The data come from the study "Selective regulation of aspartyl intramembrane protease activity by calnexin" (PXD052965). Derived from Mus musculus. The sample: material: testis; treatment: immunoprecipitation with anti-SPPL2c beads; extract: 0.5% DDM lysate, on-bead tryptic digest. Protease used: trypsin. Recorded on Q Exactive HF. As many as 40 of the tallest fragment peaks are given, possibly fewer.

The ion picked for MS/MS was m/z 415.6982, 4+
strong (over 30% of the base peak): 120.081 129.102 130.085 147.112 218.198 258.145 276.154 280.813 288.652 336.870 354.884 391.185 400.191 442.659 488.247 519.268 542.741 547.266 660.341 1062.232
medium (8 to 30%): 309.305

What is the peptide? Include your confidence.
RENFLHGDDGKDEK [firm, 99%]

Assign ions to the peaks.
120.08: Imm-F, 129.10: y1-H2O, 130.09: y1-NH3, 147.11: y1, 258.15: y2-H2O, 276.15: y2, 288.65: y5++, 400.19: b3, 519.27: y4, 542.74: b9++, 660.34: b5